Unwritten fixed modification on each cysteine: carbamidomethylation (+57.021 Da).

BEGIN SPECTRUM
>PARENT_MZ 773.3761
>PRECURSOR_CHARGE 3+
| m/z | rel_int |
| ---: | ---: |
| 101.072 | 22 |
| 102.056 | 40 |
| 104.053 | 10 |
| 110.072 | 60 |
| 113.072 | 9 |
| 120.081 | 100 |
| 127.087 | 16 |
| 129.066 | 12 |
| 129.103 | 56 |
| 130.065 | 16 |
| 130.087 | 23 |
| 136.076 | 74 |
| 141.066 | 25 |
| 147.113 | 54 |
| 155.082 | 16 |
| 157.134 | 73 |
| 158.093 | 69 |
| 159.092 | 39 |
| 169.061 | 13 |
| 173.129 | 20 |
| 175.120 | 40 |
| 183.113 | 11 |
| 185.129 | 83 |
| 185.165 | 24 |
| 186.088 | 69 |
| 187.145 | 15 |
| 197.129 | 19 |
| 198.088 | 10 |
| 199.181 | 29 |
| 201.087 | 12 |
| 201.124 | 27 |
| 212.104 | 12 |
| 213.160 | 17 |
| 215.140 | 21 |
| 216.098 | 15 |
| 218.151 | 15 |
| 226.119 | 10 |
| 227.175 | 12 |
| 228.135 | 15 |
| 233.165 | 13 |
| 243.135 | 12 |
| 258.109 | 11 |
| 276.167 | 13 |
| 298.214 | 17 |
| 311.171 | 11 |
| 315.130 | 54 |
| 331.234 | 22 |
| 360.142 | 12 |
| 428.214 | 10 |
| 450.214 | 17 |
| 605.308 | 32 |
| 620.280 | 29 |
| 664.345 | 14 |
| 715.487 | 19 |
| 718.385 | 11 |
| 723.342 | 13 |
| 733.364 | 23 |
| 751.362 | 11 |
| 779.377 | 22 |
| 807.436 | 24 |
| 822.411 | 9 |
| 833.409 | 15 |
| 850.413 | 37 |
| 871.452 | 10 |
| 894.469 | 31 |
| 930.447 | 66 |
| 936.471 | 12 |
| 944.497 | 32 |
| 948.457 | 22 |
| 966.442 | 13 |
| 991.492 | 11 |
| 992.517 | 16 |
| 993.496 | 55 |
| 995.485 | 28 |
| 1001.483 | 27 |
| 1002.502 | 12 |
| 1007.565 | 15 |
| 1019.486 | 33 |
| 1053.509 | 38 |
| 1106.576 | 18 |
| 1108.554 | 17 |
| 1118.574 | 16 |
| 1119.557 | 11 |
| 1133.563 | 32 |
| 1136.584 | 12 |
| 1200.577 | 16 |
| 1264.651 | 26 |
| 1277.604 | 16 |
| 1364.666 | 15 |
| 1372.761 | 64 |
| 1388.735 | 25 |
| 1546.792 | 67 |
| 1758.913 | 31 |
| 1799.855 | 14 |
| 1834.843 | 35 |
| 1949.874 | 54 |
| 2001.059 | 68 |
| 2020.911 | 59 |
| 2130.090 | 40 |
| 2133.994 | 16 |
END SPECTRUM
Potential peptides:
1) HAEGPQINTAVFGYDIAQMQK | high
Modifications: none
Chemical formula: C102H156N28O32S
Calculated monoisotopic mass: 2317.1161 Da
Mass error: -4.2 ppm
Share of listed intensity explained: 29%
Bond coverage: 10 of 20
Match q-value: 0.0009
Source protein: C3H1-type domain-containing protein (Tb05.45E22.620, Q57Z17)
Residues: 59-79
Organism: Trypanosoma brucei
Residues whose order the peaks leave open: H1-G4, P5-Q6, N8-T9, G13-D15, A17-Q20
Identified fragments:
y1	147.113
y5	605.308
y6	718.385
y9	1053.509
y10	1200.577
b4^2	198.088
b6	620.280
b7	733.364
b9	948.457
b10	1019.486
b11	1118.574
y1-H2O	129.103
y1-NH3	130.087
b9-H2O	930.447
b10-H2O	1001.483
a10	991.492
internal-AEG	258.109
internal-DIAQ	428.214
immonium Q	101.072
immonium E	102.056
immonium M	104.053
immonium H	110.072
immonium F	120.081
immonium Y	136.076

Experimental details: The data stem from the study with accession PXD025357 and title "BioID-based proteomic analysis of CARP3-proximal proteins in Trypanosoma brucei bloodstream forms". Origin (species): Trypanosoma brucei. Sample details: material: cells; time: bloodstream form. Proteolysis was carried out with trypsin. Note that the instrument was Q Exactive. Where isotope peaks gave a fragment's charge, it was converted to its singly charged m/z.